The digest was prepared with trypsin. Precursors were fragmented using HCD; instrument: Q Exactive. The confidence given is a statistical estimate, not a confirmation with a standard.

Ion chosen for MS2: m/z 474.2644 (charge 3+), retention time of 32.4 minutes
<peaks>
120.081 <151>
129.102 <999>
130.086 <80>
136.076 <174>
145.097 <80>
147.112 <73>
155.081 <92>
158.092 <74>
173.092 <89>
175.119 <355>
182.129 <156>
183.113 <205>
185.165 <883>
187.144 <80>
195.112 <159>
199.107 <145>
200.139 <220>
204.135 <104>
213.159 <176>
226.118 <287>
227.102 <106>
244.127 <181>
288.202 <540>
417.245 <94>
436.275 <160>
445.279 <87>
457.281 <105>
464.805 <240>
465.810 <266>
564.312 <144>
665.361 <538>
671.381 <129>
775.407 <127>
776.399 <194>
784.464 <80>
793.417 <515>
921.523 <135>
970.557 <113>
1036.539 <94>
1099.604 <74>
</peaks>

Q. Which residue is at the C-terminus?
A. It is arginine (R).

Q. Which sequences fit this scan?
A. VIATDKQTFELR
Probability: 99%
Close rivals: none

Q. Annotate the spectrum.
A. 120.081 -> F immonium, 145.097 -> AT-CO internal, 155.081 -> AT-H2O internal, 158.092 -> y1-NH3, 173.092 -> AT internal, 175.119 -> y1, 185.165 -> a2, 213.159 -> b2, 244.127 -> DK internal, 288.202 -> y2, 417.245 -> y3, 564.312 -> y4, 665.361 -> y5, 775.407 -> y6-H2O, 776.399 -> y6-NH3, 793.417 -> y6, 1036.539 -> y8